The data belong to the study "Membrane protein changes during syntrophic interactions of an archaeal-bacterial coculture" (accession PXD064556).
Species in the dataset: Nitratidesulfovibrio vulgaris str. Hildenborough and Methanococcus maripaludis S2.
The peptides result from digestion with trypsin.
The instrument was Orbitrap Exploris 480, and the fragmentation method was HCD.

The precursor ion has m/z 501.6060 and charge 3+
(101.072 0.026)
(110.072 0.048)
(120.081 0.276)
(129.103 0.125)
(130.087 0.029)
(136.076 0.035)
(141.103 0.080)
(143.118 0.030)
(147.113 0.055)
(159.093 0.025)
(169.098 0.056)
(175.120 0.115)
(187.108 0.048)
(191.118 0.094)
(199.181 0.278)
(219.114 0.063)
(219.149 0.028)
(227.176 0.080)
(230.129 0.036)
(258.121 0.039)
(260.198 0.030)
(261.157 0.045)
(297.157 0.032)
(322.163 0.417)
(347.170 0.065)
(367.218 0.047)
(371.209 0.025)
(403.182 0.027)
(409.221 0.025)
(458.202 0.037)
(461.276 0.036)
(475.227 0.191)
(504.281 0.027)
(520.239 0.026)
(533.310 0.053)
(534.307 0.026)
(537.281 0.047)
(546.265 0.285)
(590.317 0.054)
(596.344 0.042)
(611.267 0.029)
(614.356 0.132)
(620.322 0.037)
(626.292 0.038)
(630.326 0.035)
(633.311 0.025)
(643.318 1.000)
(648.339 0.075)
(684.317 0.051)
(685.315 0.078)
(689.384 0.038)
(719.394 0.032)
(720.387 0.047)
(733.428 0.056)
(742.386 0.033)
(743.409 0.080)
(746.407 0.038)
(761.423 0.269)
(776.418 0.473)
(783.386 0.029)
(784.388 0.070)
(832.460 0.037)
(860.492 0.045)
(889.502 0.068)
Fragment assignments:
175.120  y1 +R
347.170  y3 +GD
475.227  y4 +Q
546.265  y5 +A
643.318  y6 +P
322.163  y6^2+
742.386  y7 +V
614.356  b6
761.423  b7 +F
860.492  b8 +V
458.202  y4-NH3
626.292  y6-NH3
596.344  b6-H2O
743.409  b7-H2O
733.428  a7
141.103  int. PA-CO
169.098  int. PA
297.157  int. PAQ
101.072  immonium Q
120.081  immonium F
Possible sequences:
1. LDKGSIFVPAQGDR (prob. 0.99)
Calculated monoisotopic mass: 1501.7889 Da; Error: +4.8 ppm; Intensity explained: 55%; Taxon: Nitratidesulfovibrio vulgaris